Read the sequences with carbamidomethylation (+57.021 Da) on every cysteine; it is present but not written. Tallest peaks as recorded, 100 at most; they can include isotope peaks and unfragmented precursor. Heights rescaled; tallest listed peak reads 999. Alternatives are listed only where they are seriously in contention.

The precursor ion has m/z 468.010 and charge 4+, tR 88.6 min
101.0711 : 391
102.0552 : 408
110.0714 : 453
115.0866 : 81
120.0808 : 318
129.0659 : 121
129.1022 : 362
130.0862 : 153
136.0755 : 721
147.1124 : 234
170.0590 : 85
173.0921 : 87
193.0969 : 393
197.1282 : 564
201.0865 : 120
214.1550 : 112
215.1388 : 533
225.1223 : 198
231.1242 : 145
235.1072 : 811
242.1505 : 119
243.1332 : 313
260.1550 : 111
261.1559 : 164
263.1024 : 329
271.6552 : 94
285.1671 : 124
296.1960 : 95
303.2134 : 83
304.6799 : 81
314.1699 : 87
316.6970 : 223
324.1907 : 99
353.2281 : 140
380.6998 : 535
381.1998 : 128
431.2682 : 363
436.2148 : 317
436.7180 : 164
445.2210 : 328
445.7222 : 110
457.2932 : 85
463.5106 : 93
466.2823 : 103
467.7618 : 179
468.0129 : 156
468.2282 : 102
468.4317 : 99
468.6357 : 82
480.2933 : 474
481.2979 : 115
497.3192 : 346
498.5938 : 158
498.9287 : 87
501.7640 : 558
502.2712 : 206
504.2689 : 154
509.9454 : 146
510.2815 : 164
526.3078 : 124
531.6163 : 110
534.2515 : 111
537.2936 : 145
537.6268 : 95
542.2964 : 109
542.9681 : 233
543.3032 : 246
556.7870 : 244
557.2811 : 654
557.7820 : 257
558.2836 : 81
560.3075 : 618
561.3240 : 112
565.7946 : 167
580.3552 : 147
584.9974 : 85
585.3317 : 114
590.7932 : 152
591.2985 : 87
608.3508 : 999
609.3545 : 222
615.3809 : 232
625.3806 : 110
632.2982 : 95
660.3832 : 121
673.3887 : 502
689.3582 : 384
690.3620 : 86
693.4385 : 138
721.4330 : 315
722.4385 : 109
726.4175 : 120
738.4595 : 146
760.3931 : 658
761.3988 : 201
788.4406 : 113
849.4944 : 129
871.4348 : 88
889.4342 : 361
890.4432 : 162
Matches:
#1 ELVRQLQLEAEEQRK | 0.99
Matched intensity: 58%
Bond coverage: 10 of 14
Organism: Homo sapiens
Explained peaks: y1 +K (147.1124); y2 +R (303.2134); y3 +Q (431.2682); y5 +EE (689.3582); y6 +A (760.3931); y6^2 (380.6998); y7 +E (889.4342); y7^2 (445.2210); y8^2 +L (501.7640); y9^2 +Q (565.7946); y12^3 +RQL (509.9454); y13^3 +V (542.9681); b2 +EL (243.1332); y1-H2O (129.1022); y1-NH3 (130.0862); y4-H2O^2 (271.6552); y7-H2O^2 (436.2148); y9-H2O^2 (556.7870); y9-NH3^2 (557.2811); b2-H2O (225.1223); b3-H2O (324.1907); b4-H2O (480.2933); b5-H2O (608.3508); b5-H2O^2 (304.6799); b6-H2O (721.4330); b7-H2O (849.4944); a1 (102.0552); a2 (215.1388); parent-H2O^4 (463.5106); parent^4 (468.0129); int(EA-CO) (173.0921); int(EA) (201.0865); int(QL-CO) (214.1550); int(QL) (242.1505); int(RQ) (285.1671); int(LEA) (314.1699); int(LVRQ) (497.3192); int(RQLQ) (526.3078); imm Q (101.0711); y6^2 13C (381.1998); y7-H2O^2 13C (436.7180); y7^2 13C (445.7222); b4-H2O 13C (481.2979); y12^3 13C (510.2815); y13^3 13C (543.3032); y9-NH3^2 13C (557.7820); y9-NH3^2 13C2 (558.2836); b5-H2O 13C (609.3545); y5 13C (690.3620); b6-H2O 13C (722.4385); y6 13C (761.3988); y7 13C (890.4432)

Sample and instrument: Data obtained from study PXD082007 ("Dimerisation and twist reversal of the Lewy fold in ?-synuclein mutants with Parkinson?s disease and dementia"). The analysed material came from Homo sapiens. Sarkosyl-insoluble pellets dissolved in hexafluoroisopropanol, dried, reduced/alkylated in urea, digested with Lys-C then trypsin, desalted on C18/Poros R3 stage tips; label-free LC-MS/MS on Q Exactive Plus Orbitrap. The proteins were cleaved with trypsin. Peptides were fragmented with HCD.